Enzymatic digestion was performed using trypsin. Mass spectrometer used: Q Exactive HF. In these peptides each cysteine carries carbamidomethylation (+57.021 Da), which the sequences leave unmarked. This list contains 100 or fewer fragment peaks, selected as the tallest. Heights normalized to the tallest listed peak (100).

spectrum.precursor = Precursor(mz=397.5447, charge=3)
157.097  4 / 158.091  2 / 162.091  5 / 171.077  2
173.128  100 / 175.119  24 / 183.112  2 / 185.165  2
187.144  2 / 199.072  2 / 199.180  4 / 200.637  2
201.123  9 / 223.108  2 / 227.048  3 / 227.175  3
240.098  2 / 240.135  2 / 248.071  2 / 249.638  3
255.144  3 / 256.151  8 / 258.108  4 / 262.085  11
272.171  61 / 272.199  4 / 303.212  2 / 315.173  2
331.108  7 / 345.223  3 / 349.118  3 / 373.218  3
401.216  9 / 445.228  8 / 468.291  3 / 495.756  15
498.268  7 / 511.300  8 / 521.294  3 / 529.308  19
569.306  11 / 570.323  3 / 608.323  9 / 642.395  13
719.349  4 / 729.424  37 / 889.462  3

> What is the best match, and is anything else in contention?
SITCSIKEPR (prob. 0.99)

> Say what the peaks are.
173.128 = a2, 272.171 = y2, 729.424 = y6, 175.119 = y1, 529.308 = y4, 495.756 = y8^2+, 642.395 = y5, 262.085 = int. TC, 201.123 = b2, 401.216 = y3, 511.300 = y4-H2O, 256.151 = y4-H2O^2+, 445.228 = y7^2+, 331.108 = int. TCS-H2O, 255.144 = y2-NH3, 349.118 = int. TCS, 889.462 = y7, 158.091 = y1-NH3, 183.112 = b2-H2O, 248.071 = int. CS